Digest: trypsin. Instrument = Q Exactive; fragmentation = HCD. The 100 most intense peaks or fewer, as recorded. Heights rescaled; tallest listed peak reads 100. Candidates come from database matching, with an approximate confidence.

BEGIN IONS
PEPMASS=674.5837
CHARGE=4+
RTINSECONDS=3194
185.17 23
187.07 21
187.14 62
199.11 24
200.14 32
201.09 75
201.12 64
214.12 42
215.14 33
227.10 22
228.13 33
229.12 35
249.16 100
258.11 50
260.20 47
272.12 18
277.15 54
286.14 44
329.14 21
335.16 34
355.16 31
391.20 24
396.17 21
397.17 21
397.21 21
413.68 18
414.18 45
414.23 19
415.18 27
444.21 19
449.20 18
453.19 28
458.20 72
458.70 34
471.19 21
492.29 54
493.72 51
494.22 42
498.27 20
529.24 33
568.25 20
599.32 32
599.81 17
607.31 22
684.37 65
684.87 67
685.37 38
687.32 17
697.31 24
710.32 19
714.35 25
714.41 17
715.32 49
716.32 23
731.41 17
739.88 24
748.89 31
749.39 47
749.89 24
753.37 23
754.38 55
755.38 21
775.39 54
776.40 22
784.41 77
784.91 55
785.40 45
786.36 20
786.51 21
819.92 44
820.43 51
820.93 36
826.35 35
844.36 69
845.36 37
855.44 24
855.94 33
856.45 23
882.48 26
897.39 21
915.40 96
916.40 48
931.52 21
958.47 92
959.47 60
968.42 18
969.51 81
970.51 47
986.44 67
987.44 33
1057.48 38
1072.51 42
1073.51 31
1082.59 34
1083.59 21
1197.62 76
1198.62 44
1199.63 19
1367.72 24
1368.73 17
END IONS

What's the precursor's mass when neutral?
2694.306 Da, i.e. (m/z − 1.00728) × 4.

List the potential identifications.
EFHGPFEAAAAAEGIDISKFDTMLK (prob. 99%)

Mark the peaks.
b8 (915.40), y8 (969.51), y14++ (784.41), y10 (1197.62), int EA (201.09), b8++ (458.20), b7 (844.36), b9 (986.44), y12++ 13C (684.87), y12++ (684.37), int IS (201.12), y6 (754.38), y14++ 13C (784.91), y14-H2O++ (775.39), y4 (492.29), y15++ 13C (820.43), b9++ (493.72), int AEG (258.11), b6 (715.32), b8 13C (916.40), y8 13C (970.51), y2 (260.20), y13++ 13C (749.39), b3 (414.18), int GID (286.14), y10 13C (1198.62), y15++ (819.92), b9++ 13C (494.22), int AAA (214.12), y12++ 13C2 (685.37), b10 (1057.48), b7 13C (845.36), y15++ 13C2 (820.93), b7-H2O (826.35), int ID (229.12), y9 (1082.59), b8++ 13C (458.70), b9 13C (987.44), y16++ 13C (855.94), b10++ (529.24), y10++ (599.32), y13++ (748.89), b4-H2O (453.19), int EGID (415.18), y7 (882.48), b6-H2O (697.31), y12 (1367.72), int KFD (391.20), y16++ (855.44), y13++ 13C2 (749.89), y13-H2O++ (739.88), b6 13C (716.32), y16++ 13C2 (856.45), y5 (607.31), y6 13C (755.38), b4 (471.19), y9 13C (1083.59), b8-H2O (897.39), int EG (187.07), int AAEG (329.14), b3-H2O (396.17), b5 (568.25), y10 13C2 (1199.63), b8-H2O++ (449.20), b7-H2O++ (413.68), b9-H2O (968.42), int EAA (272.12), y10++ 13C (599.81), a6 (687.32)

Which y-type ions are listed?
y2, y4, y5, y6, y7, y8, y9, y10, y12, y13, y14, y15 and y16.